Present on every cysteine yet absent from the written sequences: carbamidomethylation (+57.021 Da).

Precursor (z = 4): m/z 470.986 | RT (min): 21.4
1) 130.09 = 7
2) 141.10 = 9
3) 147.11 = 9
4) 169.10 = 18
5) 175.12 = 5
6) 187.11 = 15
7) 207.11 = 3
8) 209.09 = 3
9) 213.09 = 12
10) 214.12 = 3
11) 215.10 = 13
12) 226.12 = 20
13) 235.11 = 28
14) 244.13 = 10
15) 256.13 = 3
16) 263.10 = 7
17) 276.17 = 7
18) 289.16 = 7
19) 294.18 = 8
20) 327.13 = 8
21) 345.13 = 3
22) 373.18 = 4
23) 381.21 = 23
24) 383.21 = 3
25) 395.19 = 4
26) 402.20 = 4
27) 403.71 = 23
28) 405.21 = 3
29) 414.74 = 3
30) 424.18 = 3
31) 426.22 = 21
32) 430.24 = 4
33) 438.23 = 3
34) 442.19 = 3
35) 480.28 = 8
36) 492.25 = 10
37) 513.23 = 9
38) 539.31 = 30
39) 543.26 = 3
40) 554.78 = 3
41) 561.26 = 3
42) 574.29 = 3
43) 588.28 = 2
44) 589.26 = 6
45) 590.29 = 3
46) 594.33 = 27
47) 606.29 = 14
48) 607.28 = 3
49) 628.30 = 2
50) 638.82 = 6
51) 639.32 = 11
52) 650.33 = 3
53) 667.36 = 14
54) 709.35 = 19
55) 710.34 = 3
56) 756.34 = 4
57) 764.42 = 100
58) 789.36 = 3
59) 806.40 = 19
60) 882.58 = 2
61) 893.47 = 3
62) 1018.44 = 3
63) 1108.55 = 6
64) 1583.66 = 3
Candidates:
#1 VDFDKPASEQPQLHNR	99%
Modified residues: none | Molecular formula: C81H125N25O27 | Intensity explained: 40% | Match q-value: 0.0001 | Taxon: Sordaria macrospora | Residues the ladder does not order: V1-D2, F3-K5, S8-Q10
Annotated peaks: 175.12 [y1], 289.16 [y2], 426.22 [y3], 539.31 [y4], 667.36 [y5], 764.42 [y6], 1108.55 [y9], 554.78 [y9^2], 590.29 [y10^2], 638.82 [y11^2], 215.10 [b2], 650.33 [y5-17], 438.23 [y7-17^2], 588.28 [b5-17], 756.34 [b7-17], 187.11 [a2], 256.13 [int PAS], 513.23 [int PASEQ]

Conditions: Organism of origin: Sordaria macrospora. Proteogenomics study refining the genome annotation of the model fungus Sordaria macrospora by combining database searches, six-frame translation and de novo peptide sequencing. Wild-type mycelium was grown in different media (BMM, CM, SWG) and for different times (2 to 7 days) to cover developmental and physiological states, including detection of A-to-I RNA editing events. Experimental condition: strain: R19027 (wild type); genotype: wild type; genome: PRJNA391581; material: mycelium; time: 7 days; medium: BMM liquid medium; method: trypsin digestion, pH 8. Enzyme: trypsin.